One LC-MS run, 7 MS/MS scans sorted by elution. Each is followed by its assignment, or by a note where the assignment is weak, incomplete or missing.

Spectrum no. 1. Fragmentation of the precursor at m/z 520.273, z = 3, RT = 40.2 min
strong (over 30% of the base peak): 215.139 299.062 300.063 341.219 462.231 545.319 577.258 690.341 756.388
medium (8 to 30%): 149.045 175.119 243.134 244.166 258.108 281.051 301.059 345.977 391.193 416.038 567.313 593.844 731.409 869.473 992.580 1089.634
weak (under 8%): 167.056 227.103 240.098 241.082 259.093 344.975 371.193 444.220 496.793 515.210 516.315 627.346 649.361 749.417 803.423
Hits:
- [Carbamidomethyl]-KIAEQELLDASER	35%
- KIAE[Carbamidomethyl]QELLDASER	20%
- K[Carbamidomethyl]IAEQELLDASER	20%
Positional isomers that this scan does not fully resolve.
Peak identities under the best match: 175.119 y1 | 215.139 internal EL-28 | 240.098 internal EQ-18 | 243.134 internal EL | 258.108 internal EQ | 371.193 internal QEL | 391.193 y3 | 444.220 y4-18 | 462.231 y4 | 577.258 y5 | 627.346 b5 | 690.341 y6 | 756.388 b6 | 803.423 y7 | 869.473 b7

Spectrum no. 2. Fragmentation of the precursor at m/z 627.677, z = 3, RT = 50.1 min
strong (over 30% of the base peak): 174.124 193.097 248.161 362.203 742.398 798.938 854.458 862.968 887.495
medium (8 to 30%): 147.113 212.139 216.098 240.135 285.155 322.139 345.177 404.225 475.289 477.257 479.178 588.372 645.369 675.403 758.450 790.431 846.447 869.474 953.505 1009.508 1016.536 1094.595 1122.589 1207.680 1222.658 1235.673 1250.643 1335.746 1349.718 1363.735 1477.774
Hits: none found

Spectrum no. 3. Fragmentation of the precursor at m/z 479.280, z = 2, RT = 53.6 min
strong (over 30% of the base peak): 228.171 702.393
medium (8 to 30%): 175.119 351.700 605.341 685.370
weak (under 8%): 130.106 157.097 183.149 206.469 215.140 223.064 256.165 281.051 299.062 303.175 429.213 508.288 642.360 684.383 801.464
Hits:
- [Carbamidomethyl]-VVPPSFVR	85%
Calculated mass: 956.5444 Da; Protein: Titin (Ttn, A2ASS6)
Peak identities: 157.097 b1 | 175.119 y1 | 228.171 a2 | 256.165 b2 | 303.175 y5(2+) | 351.700 y6(2+) | 429.213 internal PPSF | 508.288 y4 | 605.341 y5 | 685.370 y6-17 | 702.393 y6 | 801.464 y7

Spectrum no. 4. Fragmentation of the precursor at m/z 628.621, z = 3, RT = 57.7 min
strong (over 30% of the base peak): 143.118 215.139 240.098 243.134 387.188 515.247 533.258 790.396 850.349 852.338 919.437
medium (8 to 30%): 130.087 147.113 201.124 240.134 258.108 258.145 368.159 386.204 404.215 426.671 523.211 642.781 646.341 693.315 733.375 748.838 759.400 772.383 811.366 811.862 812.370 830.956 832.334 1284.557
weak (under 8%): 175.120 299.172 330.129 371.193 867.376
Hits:
- LEQQTDDLEGSLEQEK and a sodium ion in place of a proton (+21.982 Da), position not fixed by the fragments	90%
Protein: Myosin, heavy polypeptide 13, skeletal muscle (Myh13, B1AR69)
Peak identities: 130.087 y1-17 | 147.113 y1 | 201.124 internal SL | 215.139 a2 | 240.098 internal EQ-18 | 243.134 b2 | 258.108 internal EQ | 258.145 y2-18 | 371.193 b3 | 386.204 y3-18 | 387.188 y3-17 | 404.215 y3 | 515.247 y4-18 | 533.258 y4 | 642.781 y11(2+) | 646.341 y5 | 733.375 y6 | 772.383 y7-18 | 790.396 y7 | 852.338 b7 | 919.437 y8 | 1284.557 y11

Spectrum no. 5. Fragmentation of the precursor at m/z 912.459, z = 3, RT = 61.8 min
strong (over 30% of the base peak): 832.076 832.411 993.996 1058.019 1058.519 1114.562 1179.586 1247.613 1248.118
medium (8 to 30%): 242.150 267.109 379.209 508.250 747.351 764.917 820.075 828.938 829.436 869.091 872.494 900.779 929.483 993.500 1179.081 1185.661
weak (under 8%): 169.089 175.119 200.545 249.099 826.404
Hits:
- IQHELEEAEERADIAESQVNK[Formyl]LR	25%
- IQHELEEAEERADIAES[Formyl]QVNKLR	5%
- LQHELEEAEERADIAES[Formyl]QVNKLR	5%
Peak identities under the best match: 175.119 y1 | 242.150 b2 | 249.099 internal HE-18 | 267.109 internal HE | 379.209 b3 | 508.250 b4 | 828.938 y14(2+) | 832.076 y21(3+) | 872.494 y7 | 993.500 y17(2+) | 1058.019 y18(2+) | 1058.519 y18(2+) M+1 | 1114.562 y19(2+) | 1179.081 y20(2+) | 1185.661 y10 | 1247.613 y21(2+) | 1248.118 y21(2+) M+1

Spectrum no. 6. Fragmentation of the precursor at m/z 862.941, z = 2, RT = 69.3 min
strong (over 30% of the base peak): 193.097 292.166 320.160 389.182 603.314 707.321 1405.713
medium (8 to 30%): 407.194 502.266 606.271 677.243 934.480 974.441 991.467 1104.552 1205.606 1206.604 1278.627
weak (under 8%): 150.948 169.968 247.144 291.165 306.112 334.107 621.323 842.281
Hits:
- [Carbamidomethyl]-YVSLTIQGVTAEDSGK	65%
Peak identities: 193.097 a1 | 291.165 y3 | 292.166 a2 | 320.160 b2 | 389.182 b3-18 | 407.194 b3 | 502.266 b4-18 | 606.271 y6 | 621.323 b5 | 707.321 y7 | 974.441 y10-17 | 991.467 y10 | 1104.552 y11 | 1205.606 y12 | 1405.713 y14

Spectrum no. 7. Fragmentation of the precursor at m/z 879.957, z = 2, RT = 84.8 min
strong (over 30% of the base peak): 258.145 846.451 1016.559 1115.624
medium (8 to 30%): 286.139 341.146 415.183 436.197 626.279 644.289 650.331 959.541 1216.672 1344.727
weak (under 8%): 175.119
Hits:
- [Carbamidomethyl]-DIEQTVGLPVTLTC[Carbamidomethyl]R	70%
Peak identities: 175.119 y1 | 258.145 a2 | 286.139 b2 | 415.183 b3 | 436.197 y3 | 626.279 b5-18 | 644.289 b5 | 650.331 y5 | 846.451 y7 | 959.541 y8 | 1016.559 y9 | 1115.624 y10 | 1216.672 y11 | 1344.727 y12

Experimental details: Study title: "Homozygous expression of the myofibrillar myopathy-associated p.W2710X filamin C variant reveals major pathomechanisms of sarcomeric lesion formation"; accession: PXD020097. The analysed material came from Mus musculus. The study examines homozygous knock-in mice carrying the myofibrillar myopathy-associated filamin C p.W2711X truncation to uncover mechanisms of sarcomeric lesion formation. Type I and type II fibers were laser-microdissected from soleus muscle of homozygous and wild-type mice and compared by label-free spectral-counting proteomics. The sample: material: soleus muscle fiber sarcoplasm, laser-microdissected; extract: tryptic digest. Digestion protease: trypsin. Source instrument: Q Exactive.